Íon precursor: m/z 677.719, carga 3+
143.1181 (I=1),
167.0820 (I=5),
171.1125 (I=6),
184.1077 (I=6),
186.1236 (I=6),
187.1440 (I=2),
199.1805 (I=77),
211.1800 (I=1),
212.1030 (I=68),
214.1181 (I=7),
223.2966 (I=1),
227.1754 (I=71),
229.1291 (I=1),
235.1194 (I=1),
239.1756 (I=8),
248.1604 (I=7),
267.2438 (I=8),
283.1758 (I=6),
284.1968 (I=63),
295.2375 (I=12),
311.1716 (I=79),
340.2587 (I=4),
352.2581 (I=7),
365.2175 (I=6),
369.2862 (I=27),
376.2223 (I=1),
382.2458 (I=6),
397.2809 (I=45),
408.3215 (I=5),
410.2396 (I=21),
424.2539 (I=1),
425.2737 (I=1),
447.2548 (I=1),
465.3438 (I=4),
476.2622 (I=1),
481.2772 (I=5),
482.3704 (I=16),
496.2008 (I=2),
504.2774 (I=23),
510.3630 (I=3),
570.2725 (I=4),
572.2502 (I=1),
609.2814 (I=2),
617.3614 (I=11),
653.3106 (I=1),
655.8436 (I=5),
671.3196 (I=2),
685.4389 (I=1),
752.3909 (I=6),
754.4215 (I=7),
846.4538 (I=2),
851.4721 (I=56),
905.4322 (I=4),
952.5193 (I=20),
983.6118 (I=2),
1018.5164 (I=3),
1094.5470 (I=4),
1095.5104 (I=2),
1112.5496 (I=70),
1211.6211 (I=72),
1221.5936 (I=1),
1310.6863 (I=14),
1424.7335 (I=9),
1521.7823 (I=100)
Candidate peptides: {"LLLGLPNVVC(cam)TPHIGAQTK": "99%"}
Modifications: carbamidomethylation on C10
Monoisotopic mass: 2030.1347 Da
Explained intensity: 91%
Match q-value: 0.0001
Source protein: 2-hydroxyacid dehydrogenase (NVIE_016370, A0A060HH33)
Location: 272-290
Measured neutral mass: 2030.135 Da
Order taken from the database: T18-K19
Marked peaks:
m/z 143.1181: internal LG-CO
m/z 171.1125: internal LG
m/z 184.1077: internal PN-CO
m/z 186.1236: internal NV-CO
m/z 199.1805: a2
m/z 212.1030: internal PN
m/z 214.1181: internal NV
m/z 227.1754: b2
m/z 235.1194: internal PH
m/z 248.1604: y2
m/z 284.1968: internal LLG
m/z 311.1716: internal PNV
m/z 340.2587: b3
m/z 369.2862: a4
m/z 376.2223: y3
m/z 397.2809: b4
m/z 410.2396: internal PNVV
m/z 424.2539: internal LPNV
m/z 447.2548: y4
m/z 476.2622: internal PHIGA
m/z 482.3704: a5
m/z 496.2008: internal C(cam)TPH
m/z 504.2774: y5
m/z 510.3630: b5
m/z 570.2725: internal PNVVC(cam)
m/z 617.3614: y6
m/z 655.8436: y12 2+
m/z 671.3196: internal PNVVC(cam)T
m/z 752.3909: y14-H2O 2+
m/z 754.4215: y7
m/z 846.4538: y16 2+
m/z 851.4721: y8
m/z 952.5193: y9
m/z 1094.5470: y10-H2O
m/z 1112.5496: y10
m/z 1211.6211: y11
m/z 1310.6863: y12
m/z 1424.7335: y13
m/z 1521.7823: y14

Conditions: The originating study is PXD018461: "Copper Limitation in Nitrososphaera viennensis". Sample: Nitrososphaera viennensis EN76. Experimental condition: strain: EN76; material: cells; treatment: copper limitation (TETA chelator); time: 13 days; extract: TRIzol protein extract. The enzyme used for digestion was trypsin. Instrument = Q Exactive Plus. Fragments with a clear isotope pattern were recalculated as singly charged ions.